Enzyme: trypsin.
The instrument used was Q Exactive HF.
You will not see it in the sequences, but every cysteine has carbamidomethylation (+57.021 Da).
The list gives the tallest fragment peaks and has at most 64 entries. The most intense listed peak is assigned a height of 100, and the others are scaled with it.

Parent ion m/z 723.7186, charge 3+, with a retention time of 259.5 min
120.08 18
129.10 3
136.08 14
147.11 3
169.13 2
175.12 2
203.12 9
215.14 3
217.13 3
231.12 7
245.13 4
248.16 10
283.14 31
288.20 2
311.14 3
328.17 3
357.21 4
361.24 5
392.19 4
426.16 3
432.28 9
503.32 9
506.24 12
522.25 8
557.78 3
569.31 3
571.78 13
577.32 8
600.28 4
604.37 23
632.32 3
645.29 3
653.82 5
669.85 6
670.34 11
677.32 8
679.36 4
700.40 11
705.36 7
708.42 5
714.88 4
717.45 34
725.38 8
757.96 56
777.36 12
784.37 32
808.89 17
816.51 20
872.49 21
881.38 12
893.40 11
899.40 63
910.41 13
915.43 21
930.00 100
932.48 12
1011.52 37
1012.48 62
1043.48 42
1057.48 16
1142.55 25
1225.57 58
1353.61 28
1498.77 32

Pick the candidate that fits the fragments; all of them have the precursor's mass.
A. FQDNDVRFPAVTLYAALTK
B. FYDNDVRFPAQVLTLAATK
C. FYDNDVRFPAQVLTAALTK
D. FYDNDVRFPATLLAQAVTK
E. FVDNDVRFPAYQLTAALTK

C (FYDNDVRFPAQVLTAALTK). The number of matched b and y ions is 6 for A, 18 for B, 20 for C, 12 for D and 8 for E.

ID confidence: very high, 99%
What each peak is: F immonium 120.08 | y1-H2O 129.10 | Y immonium 136.08 | y1 147.11 | internal-LT 215.14 | internal-FP-CO 217.13 | internal-FP 245.13 | y2 248.16 | a2 283.14 | b2 311.14 | internal-LTAA 357.21 | y3 361.24 | b3 426.16 | y4 432.28 | y5 503.32 | y6 604.37 | b11²⁺ 677.32 | y13²⁺ 708.42 | y7 717.45 | y14²⁺ 757.96 | y8 816.51 | y16²⁺ 872.49 | b7-NH3 893.40 | b7 910.41 | y17²⁺ 930.00 | y18²⁺ 1011.52 | b8 1057.48 | b10 1225.57 | b11 1353.61